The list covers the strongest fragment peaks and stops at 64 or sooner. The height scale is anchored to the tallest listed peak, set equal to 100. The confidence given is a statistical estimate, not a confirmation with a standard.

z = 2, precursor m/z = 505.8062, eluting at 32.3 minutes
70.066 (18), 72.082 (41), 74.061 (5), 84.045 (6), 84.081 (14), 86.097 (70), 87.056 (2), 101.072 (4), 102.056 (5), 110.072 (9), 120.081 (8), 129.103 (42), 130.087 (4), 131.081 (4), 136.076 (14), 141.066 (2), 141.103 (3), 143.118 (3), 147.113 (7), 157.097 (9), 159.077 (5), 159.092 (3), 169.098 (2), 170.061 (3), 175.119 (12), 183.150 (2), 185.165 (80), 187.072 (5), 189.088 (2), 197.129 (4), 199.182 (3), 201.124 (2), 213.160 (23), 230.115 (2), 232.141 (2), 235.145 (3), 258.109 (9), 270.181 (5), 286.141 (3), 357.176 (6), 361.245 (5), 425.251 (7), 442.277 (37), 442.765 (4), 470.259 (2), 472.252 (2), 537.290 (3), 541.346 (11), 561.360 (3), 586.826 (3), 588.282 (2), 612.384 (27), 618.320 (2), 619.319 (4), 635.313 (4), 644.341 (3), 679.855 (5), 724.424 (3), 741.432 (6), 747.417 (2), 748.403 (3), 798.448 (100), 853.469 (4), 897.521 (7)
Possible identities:
* LVGEAVPLGR: 99%
Modifications: none
Error: +5.8 ppm
Intensity explained: 78%
Measured neutral mass: 1009.598 Da
Peak labels:
70.066 18 Imm-P
72.082 41 Imm-V
74.061 5 ?
84.045 6 Imm-E-H2O
84.081 14 ?
86.097 70 Imm-L/I
87.056 2 ?
101.072 4 ?
102.056 5 Imm-E
110.072 9 ?
120.081 8 ?
129.103 42 internal-VG-CO
130.087 4 ?
131.081 4 ?
136.076 14 ?
141.066 2 ?
141.103 3 ?
143.118 3 ?
147.113 7 ?
157.097 9 internal-VG
159.077 5 internal-GE-CO
159.092 3 ?
169.098 2 ?
170.061 3 ?
175.119 12 y1
183.150 2 ?
185.165 80 a2
187.072 5 internal-GE
189.088 2 ?
197.129 4 internal-VP
199.182 3 ?
201.124 2 ?
213.160 23 b2
230.115 2 ?
232.141 2 y2
235.145 3 ?
258.109 9 internal-GEA
270.181 5 b3
286.141 3 internal-VGE
357.176 6 internal-VGEA
361.245 5 ?
425.251 7 y4-NH3
442.277 37 y4
442.765 4 ?
470.259 2 b5
472.252 2 ?
537.290 3 ?
541.346 11 y5
561.360 3 ?
586.826 3 ?
588.282 2 ?
612.384 27 y6
618.320 2 ?
619.319 4 ?
635.313 4 ?
644.341 3 ?
679.855 5 ?
724.424 3 ?
741.432 6 y7
747.417 2 ?
748.403 3 ?
798.448 100 y8
853.469 4 ?
897.521 7 y9

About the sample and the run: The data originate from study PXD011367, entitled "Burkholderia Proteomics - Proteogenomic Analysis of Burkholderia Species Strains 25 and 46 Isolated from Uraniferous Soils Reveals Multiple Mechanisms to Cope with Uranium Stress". Sample species: Burkholderia sp. H5.7(2011). The proteins had been digested by trypsin. Acquisition was done on Q Exactive.